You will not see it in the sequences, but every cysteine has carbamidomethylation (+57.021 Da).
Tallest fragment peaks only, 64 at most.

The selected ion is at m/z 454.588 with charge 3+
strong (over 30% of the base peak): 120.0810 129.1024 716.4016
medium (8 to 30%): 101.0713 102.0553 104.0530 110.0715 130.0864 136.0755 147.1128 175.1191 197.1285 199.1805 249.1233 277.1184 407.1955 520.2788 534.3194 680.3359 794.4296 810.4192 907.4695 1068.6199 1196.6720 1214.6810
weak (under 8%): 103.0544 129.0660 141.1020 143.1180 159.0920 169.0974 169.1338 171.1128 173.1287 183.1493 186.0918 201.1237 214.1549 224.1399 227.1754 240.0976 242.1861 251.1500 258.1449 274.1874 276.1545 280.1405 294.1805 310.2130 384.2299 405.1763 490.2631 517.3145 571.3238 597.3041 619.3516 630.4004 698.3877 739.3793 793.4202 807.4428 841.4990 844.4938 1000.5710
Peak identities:
* 147.1128 = y1
* 276.1545 = y2
* 407.1955 = y3
* 520.2788 = y4
* 619.3516 = y5
* 716.4016 = y6
* 844.4938 = y7
* 1214.6810 = y10
* 277.1184 = b2
* 405.1763 = b3
* 129.1024 = y1-H2O
* 130.0864 = y1-NH3
* 258.1449 = y2-H2O
* 698.3877 = y6-H2O
* 1068.6199 = y9-NH3
* 534.3194 = y9-H2O²⁺
* 1196.6720 = y10-H2O
* 249.1233 = a2
* 169.1338 = internal-PV-CO
* 197.1285 = internal-PV
* 242.1861 = internal-LK
* 310.2130 = internal-PVI
* 101.0713 = imm(Q)
* 102.0553 = imm(E)
* 104.0530 = imm(M)
* 120.0810 = imm(F)
Candidate: FEQLKPVIMEK
Certainty: very high
Other contenders: n/a
Mods: none | Molecular formula: C63H104N14O17S | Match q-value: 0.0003 | Residues whose order the peaks leave open: none

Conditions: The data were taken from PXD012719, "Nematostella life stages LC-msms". Species: Nematostella vectensis. The protein sample was treated with trypsin for digestion. Data acquired on Q Exactive. The peak lists were processed by MaxQuant, which moves fragments of known charge to their 1+ m/z.